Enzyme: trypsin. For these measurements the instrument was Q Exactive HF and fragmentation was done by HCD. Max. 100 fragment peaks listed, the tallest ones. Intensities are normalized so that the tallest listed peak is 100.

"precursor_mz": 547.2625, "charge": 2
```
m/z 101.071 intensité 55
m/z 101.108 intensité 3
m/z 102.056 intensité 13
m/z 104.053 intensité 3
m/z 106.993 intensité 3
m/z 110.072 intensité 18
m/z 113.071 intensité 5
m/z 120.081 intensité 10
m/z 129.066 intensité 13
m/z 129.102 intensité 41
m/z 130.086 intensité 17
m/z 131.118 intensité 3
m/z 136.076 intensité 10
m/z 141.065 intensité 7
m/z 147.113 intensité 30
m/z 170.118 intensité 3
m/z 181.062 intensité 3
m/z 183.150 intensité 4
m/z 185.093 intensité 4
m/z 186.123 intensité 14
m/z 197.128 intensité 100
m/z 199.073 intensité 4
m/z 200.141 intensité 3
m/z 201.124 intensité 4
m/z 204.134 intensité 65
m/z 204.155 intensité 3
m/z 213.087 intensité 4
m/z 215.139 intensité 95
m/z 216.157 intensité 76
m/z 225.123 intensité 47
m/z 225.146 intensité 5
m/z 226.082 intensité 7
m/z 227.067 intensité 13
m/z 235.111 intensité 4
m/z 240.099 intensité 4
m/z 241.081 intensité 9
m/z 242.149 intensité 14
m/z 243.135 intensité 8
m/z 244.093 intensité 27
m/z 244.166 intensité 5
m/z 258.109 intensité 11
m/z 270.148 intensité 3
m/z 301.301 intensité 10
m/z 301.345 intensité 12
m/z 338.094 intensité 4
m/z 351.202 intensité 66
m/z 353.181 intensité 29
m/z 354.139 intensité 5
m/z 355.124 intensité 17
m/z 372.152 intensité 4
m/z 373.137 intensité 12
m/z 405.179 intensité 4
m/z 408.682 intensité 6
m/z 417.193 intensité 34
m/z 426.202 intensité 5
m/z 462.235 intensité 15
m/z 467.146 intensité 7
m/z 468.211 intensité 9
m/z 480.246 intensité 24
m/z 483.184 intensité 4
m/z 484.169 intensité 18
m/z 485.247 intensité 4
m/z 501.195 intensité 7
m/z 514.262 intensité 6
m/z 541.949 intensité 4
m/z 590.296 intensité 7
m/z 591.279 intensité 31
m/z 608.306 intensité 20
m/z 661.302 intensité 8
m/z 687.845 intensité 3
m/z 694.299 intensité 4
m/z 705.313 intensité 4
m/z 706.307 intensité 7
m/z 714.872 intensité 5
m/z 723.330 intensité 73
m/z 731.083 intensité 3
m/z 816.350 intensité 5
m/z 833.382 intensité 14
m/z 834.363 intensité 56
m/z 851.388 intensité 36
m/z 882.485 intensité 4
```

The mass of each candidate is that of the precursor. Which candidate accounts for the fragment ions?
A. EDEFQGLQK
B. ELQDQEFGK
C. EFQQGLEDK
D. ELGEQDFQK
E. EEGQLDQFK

It is B, ELQDQEFGK. Matched b and y fragment ions: 1 for A, 9 for B, 2 for C, 4 for D and 1 for E.

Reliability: 99%
Ions assigned: {"215.139": "a2", "723.330": "y6", "351.202": "y3", "204.134": "y2", "834.363": "y7-NH3", "101.071": "immonium Q", "225.123": "b2-H2O", "129.102": "y1-H2O", "851.388": "y7", "417.193": "y7-H2O++", "591.279": "y5-NH3", "147.113": "y1", "353.181": "b3-H2O", "244.093": "internal QD", "480.246": "y4", "608.306": "y5", "355.124": "internal DQE-H2O", "130.086": "y1-NH3", "462.235": "y4-H2O", "833.382": "y7-H2O", "186.123": "y2-H2O", "242.149": "internal LQ", "102.056": "a1", "373.137": "internal DQE", "258.109": "internal QE", "120.081": "immonium F", "468.211": "b4-H2O", "243.135": "b2", "706.307": "y6-NH3", "501.195": "internal QDQE", "590.296": "y5-H2O", "426.202": "y7++", "405.179": "internal QEF", "372.152": "internal QDQ", "240.099": "internal QE-H2O", "705.313": "y6-H2O", "101.108": "immonium K"}